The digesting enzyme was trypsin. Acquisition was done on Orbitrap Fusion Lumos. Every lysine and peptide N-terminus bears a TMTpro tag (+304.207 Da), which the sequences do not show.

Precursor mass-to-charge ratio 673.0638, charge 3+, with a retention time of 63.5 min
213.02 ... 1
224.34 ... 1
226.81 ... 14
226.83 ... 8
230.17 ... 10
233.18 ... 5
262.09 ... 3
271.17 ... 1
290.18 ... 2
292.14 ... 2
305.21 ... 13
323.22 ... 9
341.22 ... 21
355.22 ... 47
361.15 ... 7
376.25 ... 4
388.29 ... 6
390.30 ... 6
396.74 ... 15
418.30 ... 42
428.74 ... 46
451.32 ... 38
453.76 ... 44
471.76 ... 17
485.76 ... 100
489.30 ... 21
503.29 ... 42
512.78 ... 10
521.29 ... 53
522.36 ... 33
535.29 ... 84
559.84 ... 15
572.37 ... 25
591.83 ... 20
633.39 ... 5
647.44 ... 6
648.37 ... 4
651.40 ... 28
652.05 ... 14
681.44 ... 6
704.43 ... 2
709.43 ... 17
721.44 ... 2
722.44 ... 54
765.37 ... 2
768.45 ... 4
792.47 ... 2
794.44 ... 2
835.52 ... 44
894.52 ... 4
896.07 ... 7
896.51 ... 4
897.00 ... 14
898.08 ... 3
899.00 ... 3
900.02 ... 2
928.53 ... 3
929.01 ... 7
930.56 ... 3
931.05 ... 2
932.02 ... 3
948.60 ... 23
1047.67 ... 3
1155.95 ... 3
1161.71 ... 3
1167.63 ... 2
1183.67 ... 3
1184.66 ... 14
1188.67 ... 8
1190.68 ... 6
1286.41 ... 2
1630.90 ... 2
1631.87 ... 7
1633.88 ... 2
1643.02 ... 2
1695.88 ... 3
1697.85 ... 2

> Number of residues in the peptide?
Residues: 13.

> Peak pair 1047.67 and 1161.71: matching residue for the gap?
Difference 114.04, in line with asparagine (N) (residue mass 114.04).

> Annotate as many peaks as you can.
| m/z | ion |
|---|---|
| 262.09 | M[+15.9949]N internal |
| 292.14 | PGH internal |
| 305.21 | whole tag |
| 355.22 | b4^2 |
| 361.15 | M[+15.9949]NV internal |
| 390.30 | a1 |
| 418.30 | b1 |
| 428.74 | b5^2 |
| 451.32 | y1 |
| 485.76 | b6^2 |
| 522.36 | y2 |
| 535.29 | b7^2 |
| 572.37 | b3 |
| 591.83 | b8^2 |
| 633.39 | y3-H2O |
| 648.37 | b9^2 |
| 651.40 | y3 |
| 681.44 | a4 |
| 704.43 | y4-H2O |
| 709.43 | b4 |
| 722.44 | y4 |
| 792.47 | b5-CH4SO |
| 835.52 | y5 |
| 948.60 | y6 |
| 1047.67 | y7 |
| 1161.71 | y8 |

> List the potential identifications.
LPGHM[+15.9949]NVLLAEAK
P(correct): 0.99